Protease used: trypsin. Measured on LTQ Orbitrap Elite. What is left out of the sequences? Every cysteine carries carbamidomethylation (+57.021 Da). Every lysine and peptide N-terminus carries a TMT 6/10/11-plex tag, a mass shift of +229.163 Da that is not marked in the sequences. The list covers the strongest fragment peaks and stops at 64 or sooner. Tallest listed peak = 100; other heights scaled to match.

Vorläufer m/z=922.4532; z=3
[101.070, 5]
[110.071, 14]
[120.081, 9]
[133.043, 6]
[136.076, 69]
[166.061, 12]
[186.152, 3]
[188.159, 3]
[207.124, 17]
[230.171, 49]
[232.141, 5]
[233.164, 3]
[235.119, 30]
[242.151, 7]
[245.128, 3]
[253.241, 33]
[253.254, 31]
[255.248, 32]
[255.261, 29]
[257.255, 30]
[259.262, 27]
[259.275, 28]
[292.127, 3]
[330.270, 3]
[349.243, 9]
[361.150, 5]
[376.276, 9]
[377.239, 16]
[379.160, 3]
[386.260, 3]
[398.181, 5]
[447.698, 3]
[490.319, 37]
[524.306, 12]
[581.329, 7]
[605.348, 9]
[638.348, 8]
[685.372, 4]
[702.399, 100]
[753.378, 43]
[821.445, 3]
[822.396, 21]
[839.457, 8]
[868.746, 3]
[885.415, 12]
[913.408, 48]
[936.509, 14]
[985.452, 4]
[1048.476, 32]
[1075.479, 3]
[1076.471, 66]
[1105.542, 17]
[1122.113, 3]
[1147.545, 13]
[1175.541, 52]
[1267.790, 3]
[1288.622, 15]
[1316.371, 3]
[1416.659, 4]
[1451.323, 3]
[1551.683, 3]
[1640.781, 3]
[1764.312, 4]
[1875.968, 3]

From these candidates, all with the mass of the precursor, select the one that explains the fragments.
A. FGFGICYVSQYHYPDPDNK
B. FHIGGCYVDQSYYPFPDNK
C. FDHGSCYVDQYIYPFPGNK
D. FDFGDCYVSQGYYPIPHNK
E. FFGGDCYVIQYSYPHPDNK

E
For the b and y ions, the match counts are 8 for A, 5 for B, 3 for C, 3 for D and 15 for E.

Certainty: high
Fragment ions: 101.070: immonium Q; 110.071: immonium H; 120.081: immonium F; 133.043: immonium C(cam); 136.076: immonium Y; 207.124: internal PH-CO; 230.171: intact tag; 235.119: internal PH; 242.151: internal IQ; 292.127: internal QY; 349.243: a1; 361.150: internal QYS-H2O; 376.276: y1; 377.239: b1; 379.160: internal QYS; 398.181: internal YPH; 490.319: y2; 524.306: b2; 581.329: b3; 605.348: y3; 638.348: b4; 685.372: y4-NH3; 702.399: y4; 753.378: b5; 821.445: y5-H2O; 839.457: y5; 885.415: a6; 913.408: b6; 936.509: y6; 1048.476: a7; 1076.471: b7; 1147.545: a8; 1175.541: b8; 1288.622: b9